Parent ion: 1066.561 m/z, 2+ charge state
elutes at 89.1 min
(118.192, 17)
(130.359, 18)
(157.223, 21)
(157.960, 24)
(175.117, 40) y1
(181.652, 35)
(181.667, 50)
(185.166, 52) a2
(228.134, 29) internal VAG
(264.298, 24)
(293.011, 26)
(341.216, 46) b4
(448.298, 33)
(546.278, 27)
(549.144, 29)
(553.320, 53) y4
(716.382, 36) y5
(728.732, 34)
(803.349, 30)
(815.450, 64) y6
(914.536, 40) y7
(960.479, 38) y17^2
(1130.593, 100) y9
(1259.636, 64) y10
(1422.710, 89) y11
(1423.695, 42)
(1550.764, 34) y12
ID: LVAGVAAQYESEVVYHQIR [0.99]
Modifications: none
Chemical formula: C96H150N26O29
Calculated monoisotopic mass: 2131.1062 Da
Cleavages seen: 11 of 18
Protein: Iron-sulfur cluster assembly SufBD family protein Rv1461 (Rv1461, P9WFP7)
Protein positions: 137-155
Measured neutral mass: 2131.107 Da
Order not fixed by the main ion series: L1-V2, A3-G4, V5-A7, S11-E12, H16-I18

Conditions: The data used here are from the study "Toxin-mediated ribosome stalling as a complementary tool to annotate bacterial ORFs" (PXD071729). Taxonomy: Mycobacterium tuberculosis H37Rv. Proteins were subjected to digestion with trypsin. Acquisition was done on Orbitrap Eclipse.